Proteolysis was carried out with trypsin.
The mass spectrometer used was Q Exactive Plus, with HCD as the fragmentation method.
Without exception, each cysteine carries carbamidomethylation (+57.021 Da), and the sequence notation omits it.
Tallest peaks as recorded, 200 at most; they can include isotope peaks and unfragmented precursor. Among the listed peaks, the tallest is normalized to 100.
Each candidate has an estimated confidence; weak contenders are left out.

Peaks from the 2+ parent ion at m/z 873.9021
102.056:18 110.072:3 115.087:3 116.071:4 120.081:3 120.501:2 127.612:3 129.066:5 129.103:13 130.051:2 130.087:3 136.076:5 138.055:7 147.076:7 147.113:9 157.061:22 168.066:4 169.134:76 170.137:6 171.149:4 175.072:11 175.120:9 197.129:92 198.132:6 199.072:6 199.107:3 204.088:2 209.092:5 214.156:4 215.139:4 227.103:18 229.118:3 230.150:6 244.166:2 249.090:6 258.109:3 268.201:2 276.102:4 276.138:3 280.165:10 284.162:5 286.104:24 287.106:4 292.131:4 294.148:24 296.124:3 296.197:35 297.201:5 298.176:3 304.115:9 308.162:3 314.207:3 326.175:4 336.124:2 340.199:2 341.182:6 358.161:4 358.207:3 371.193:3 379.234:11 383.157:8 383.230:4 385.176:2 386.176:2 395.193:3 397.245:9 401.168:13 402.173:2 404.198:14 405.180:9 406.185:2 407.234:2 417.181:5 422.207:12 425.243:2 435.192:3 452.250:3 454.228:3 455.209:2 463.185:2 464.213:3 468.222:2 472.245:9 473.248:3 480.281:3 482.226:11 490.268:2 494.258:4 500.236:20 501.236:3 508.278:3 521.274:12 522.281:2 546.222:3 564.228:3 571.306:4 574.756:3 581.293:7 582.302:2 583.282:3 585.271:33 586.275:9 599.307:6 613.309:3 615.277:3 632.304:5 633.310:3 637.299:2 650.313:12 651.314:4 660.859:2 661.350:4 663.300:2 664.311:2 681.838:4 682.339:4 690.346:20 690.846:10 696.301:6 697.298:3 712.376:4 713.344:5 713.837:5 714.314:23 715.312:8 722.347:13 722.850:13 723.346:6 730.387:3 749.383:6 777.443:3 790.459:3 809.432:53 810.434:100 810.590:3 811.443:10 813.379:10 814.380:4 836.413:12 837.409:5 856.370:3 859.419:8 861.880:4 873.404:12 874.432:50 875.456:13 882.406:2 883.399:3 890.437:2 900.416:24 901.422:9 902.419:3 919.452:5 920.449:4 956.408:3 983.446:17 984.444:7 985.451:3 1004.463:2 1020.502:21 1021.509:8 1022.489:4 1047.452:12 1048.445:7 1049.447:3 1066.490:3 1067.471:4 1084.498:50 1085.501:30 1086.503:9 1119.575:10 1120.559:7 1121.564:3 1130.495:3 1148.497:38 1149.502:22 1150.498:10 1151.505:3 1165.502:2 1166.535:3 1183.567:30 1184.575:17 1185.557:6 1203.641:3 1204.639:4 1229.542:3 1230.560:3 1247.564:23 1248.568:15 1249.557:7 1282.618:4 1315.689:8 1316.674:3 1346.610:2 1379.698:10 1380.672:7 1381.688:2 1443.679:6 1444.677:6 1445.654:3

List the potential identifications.
SSEPVVTM[+15.9949]SVEYQM[+15.9949]K
Conf.: near certain, 99%

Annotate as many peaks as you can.
102.056 Imm-E, 129.103 y1-H2O, 130.087 y1-NH3, 136.076 Imm-Y, 147.076 a2, 147.113 y1, 157.061 b2-H2O, 175.072 b2, 230.150 y2-CH4SO, 276.138 y2-H2O, 286.104 b3-H2O, 287.106 b3-H2O isotope, 294.148 y2, 296.197 int(PVV), 297.201 int(PVV) isotope, 304.115 b3, 336.124 int(TM[+15.9949]S), 358.207 y3-CH4SO, 383.157 b4-H2O, 397.245 int(PVVT), 401.168 b4, 402.173 b4 isotope, 404.198 y3-H2O, 405.180 y3-NH3, 406.185 y3-NH3 isotope, 422.207 y3, 425.243 int(EPVV), 435.192 int(VTM[+15.9949]S), 463.185 int(M[+15.9949]SVE), 472.245 a5, 473.248 a5 isotope, 482.226 b5-H2O, 500.236 b5, 501.236 b5 isotope, 521.274 y4-CH4SO, 522.281 y4-CH4SO isotope, 571.306 a6, 574.756 y9++, 581.293 b6-H2O, 585.271 y4, 586.275 y4 isotope, 599.307 b6, 615.277 y10-H2O++, 650.313 y5-CH4SO, 651.314 y5-CH4SO isotope, 682.339 b7-H2O, 690.346 y12-CH4SO++, 690.846 y12-CH4SO++ isotope, 696.301 y5-H2O, 697.298 y5-H2O isotope, 713.344 y12-H2O++, 713.837 y12-NH3++, 714.314 y5, 715.312 y5 isotope, 722.347 y12++, 722.850 y12++ isotope, 723.346 y12++ 2nd isotope, 749.383 y6-CH4SO, 813.379 y6, 814.380 y6 isotope, 836.413 y7-CH4SO, 837.409 y7-CH4SO isotope, 882.406 y7-H2O, 900.416 y7, 901.422 y7 isotope, 902.419 y7 2nd isotope, 983.446 y8-CH4SO, 984.444 y8-CH4SO isotope, 985.451 y8-CH4SO 2nd isotope, 1047.452 y8, 1084.498 y9-CH4SO, 1085.501 y9-CH4SO isotope, 1086.503 y9-CH4SO 2nd isotope, 1130.495 y9-H2O, 1148.497 y9, 1149.502 y9 isotope, 1150.498 y9 2nd isotope, 1151.505 y9 3rd isotope, 1183.567 y10-CH4SO, 1184.575 y10-CH4SO isotope, 1247.564 y10, 1248.568 y10 isotope, 1379.698 y12-CH4SO, 1443.679 y12, 1444.677 y12 isotope

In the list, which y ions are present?
y1, y2, y3, y4, y5, y6, y7, y8, y9, y10 and y12.